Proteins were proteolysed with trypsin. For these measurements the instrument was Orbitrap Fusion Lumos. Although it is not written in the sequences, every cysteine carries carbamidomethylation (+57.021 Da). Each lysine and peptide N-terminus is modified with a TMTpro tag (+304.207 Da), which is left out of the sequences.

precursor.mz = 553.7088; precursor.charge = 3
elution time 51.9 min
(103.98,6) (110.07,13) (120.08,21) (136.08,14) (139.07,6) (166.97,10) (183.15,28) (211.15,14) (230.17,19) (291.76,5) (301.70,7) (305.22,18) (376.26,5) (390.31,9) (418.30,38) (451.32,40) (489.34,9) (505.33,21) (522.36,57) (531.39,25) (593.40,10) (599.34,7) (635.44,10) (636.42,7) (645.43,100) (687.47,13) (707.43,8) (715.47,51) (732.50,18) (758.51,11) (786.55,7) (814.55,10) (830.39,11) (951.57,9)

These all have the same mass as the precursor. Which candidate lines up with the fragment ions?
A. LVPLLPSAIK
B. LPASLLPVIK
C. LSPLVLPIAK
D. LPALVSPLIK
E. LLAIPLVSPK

Answer: C (LSPLVLPIAK). Looking at matched b and y ions, we get 3 for A, 2 for B, 8 for C, 2 for D and 3 for E.

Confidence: 99%
Ions assigned:
y1+ +K	451.32
y2+ +A	522.36
y3+ +I	635.44
y4+ +P	732.50
b1+ +L	418.30
b2+ +S	505.33
b4+ +PL	715.47
b5+ +V	814.55
a1+	390.31
tag ion	305.22